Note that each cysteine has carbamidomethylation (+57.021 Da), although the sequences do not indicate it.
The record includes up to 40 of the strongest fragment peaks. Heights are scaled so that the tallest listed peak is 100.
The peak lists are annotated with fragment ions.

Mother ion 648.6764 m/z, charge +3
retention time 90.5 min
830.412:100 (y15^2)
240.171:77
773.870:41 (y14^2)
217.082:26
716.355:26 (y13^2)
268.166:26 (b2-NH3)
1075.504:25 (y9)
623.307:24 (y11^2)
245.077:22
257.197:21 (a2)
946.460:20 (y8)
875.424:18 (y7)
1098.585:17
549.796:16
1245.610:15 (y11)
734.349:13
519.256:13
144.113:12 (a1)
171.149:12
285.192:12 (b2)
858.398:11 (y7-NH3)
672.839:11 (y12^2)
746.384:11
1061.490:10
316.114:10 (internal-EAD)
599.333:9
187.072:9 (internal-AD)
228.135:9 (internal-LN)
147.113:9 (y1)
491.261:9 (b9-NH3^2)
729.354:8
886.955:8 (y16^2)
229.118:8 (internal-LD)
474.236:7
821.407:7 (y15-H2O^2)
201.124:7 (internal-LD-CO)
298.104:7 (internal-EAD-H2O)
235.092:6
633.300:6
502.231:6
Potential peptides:
1. [Carbamyl]-KILDSVGIEADDDRLNK (98%)
PTMs: carbamylation on the N-terminus
Molecular formula: C81H138N24O31
Calculated mass: 1942.9960 Da
Precursor error: +5.9 ppm
Bond coverage: 10 of 16
Organism: Homo sapiens
Precursor neutral mass: 1943.007 Da
Stretches of unproven order: G7-I8, D11-N16

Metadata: Sample species: Homo sapiens. Tandem mass spectra were obtained by HCD.